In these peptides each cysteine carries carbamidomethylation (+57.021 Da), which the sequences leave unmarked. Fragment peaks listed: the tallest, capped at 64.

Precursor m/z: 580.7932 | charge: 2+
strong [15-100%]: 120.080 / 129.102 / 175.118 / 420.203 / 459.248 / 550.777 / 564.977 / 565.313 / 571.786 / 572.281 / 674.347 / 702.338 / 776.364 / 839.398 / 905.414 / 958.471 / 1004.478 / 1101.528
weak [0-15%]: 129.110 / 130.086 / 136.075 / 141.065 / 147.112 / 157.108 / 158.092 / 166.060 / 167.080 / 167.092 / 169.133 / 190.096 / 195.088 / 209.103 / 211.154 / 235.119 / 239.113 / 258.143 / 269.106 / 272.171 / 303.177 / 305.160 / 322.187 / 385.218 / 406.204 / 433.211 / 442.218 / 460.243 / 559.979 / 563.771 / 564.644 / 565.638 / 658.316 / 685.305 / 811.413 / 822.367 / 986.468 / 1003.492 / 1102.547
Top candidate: RVETSEHFR
Confidence in the match: firm, 99%
Modified residues: none; Monoisotopic mass: 1159.5734 Da; Precursor error: -1.4 ppm; Explained intensity: 61%; Backbone bonds with an ion: 6 of 8; Species: Homo sapiens; Observed mass: 1159.572 Da; Stretches of unproven order: T4-E6
Interpreted peaks:
175.118 → y1
322.187 → y2
459.248 → y3
776.364 → y6
905.414 → y7
1004.478 → y8
385.218 → b3
702.338 → b6
839.398 → b7
420.203 → b7^2+
986.468 → b8
157.108 → y1-H2O
158.092 → y1-NH3
305.160 → y2-NH3
442.218 → y3-NH3
822.367 → b7-NH3
674.347 → a6
958.471 → a8
571.786 → precursor-H2O^2+
572.281 → precursor-NH3^2+
120.080 → imm(F)

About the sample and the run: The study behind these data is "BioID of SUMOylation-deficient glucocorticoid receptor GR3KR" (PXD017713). This sample is of Homo sapiens origin. Conditions of this sample: strain: Flp-In 293 T-REx; material: cells; genotype: BirA*-GR3KR SUMOylation-deficient glucocorticoid receptor (K277,293,703R), tetracycline-inducible; treatment: dexamethasone; time: 6 h; extract: Strep-Tactin biotin pull-down. The digestion used trypsin. Spectra were acquired by HCD fragmentation; the instrument was LTQ Orbitrap Elite.